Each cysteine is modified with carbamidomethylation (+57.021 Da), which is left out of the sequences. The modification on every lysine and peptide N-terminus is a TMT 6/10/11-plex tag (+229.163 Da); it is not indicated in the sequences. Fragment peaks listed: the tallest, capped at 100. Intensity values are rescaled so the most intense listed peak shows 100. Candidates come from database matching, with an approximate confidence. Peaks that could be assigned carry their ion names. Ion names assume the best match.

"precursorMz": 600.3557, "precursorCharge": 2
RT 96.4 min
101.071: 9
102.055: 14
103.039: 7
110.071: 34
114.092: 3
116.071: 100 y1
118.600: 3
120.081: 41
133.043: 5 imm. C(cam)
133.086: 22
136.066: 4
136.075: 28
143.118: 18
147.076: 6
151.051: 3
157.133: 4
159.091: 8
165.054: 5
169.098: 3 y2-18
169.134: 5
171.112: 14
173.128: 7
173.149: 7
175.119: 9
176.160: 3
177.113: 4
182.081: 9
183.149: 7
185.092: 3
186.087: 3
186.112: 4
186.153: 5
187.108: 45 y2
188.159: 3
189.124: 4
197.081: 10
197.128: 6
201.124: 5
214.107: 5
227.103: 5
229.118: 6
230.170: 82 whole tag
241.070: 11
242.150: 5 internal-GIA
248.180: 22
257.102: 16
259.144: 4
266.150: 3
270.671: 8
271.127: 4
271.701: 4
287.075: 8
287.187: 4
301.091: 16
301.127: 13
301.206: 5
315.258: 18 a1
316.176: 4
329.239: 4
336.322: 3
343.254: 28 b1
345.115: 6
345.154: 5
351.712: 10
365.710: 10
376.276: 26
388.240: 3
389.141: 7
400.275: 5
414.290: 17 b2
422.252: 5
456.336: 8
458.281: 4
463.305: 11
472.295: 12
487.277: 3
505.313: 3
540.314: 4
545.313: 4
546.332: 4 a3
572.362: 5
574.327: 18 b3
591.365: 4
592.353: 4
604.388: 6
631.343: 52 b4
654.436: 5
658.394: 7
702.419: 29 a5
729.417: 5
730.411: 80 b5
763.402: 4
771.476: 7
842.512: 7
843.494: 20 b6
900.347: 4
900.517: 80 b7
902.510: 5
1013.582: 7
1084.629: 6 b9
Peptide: LACGVIGIAP
Certainty: 99%
Not ruled out: none
Formula: C51[13C]4H95N12[15N]O14S
Theoretical neutral mass: 1198.6947 Da
Precursor error: +1.8 ppm
Share of listed intensity explained: 47%
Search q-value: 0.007
Protein match: Superoxide dismutase [Cu-Zn] (SOD1, P00443)
Protein positions: 145-154
Protein's organism: Equus caballus
Measured neutral mass: 1198.697 Da
Order not fixed by the main ion series: none

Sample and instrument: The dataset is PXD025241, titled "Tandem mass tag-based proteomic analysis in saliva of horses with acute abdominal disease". The analysed material came from Equus caballus. The sample: material: saliva; mixed conditions: acute abdominal disease and healthy horses with pooled internal standard. The peptides come from proteins digested with trypsin. MS/MS acquired on Q Exactive Plus.